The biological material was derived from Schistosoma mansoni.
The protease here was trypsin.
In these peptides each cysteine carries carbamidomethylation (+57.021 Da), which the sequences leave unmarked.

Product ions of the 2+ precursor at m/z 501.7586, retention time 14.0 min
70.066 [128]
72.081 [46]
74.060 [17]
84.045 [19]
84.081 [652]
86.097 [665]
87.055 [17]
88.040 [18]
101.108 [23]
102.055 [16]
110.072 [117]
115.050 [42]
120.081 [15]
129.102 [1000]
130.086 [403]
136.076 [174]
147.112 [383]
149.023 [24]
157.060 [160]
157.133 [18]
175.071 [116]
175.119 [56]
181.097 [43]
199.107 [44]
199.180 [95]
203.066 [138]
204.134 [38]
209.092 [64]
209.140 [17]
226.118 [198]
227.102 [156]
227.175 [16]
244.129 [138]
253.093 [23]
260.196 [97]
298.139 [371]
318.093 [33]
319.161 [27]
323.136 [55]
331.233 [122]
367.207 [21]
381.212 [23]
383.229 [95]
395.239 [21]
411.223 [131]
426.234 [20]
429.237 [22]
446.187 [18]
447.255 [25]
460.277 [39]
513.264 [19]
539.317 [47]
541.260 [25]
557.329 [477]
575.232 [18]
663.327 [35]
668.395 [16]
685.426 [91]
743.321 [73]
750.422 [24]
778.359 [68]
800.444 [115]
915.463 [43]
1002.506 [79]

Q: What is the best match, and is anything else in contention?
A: SDDKPEALK
ID confidence: 99%

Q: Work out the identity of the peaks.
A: {"70.066": "P immonium", "84.045": "E-H2O immonium", "84.081": "K-NH3 immonium", "86.097": "L/I immonium", "88.040": "D immonium", "101.108": "K immonium", "102.055": "E immonium", "129.102": "y1-H2O", "130.086": "y1-NH3", "147.112": "y1", "175.071": "a2", "199.107": "internal-PE-CO", "203.066": "b2", "209.092": "internal-PE-H2O", "227.102": "internal-PE", "244.129": "internal-DK", "260.196": "y2", "298.139": "internal-PEA", "318.093": "b3", "331.233": "y3", "411.223": "internal-PEAL", "426.234": "internal-KPEA", "446.187": "b4", "460.277": "y4", "539.317": "y5-H2O", "557.329": "y5", "668.395": "y6-NH3", "685.426": "y6", "743.321": "b7", "800.444": "y7", "1002.506": "precursor"}